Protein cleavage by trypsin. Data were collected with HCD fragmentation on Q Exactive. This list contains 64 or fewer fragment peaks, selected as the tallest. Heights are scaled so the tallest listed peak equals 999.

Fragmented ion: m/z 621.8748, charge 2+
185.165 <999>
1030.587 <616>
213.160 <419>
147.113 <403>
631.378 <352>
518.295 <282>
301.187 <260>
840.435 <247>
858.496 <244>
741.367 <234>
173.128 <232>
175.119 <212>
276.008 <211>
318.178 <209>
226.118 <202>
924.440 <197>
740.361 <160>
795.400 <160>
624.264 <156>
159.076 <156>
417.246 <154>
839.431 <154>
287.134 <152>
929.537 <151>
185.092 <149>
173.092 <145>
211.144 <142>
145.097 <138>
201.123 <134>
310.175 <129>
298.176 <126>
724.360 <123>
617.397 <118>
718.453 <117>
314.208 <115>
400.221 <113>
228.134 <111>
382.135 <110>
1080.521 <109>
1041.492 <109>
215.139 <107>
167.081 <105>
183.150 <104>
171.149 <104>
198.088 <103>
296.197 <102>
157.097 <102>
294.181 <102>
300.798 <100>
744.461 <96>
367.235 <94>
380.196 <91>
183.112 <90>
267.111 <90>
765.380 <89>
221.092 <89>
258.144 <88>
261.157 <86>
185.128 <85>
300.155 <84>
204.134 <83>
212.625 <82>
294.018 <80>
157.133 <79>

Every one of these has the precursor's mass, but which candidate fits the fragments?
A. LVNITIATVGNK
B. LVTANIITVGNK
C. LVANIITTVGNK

Option B.

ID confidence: 0.99
What each peak is:
145.097	internal-TA-CO
147.113	y1
157.097	internal-VG
173.092	internal-TA
173.128	internal-VT-CO
183.112	internal-VT-H2O
185.165	a2
201.123	internal-VT
213.160	b2
215.139	internal-IT
228.134	internal-NI
258.144	internal-TVG
261.157	y2
287.134	internal-TAN
296.197	b3-H2O
314.208	b3
318.178	y3
367.235	b4-H2O
400.221	y4-NH3
417.246	y4
518.295	y5
631.378	y6
744.461	y7
858.496	y8
929.537	y9
1030.587	y10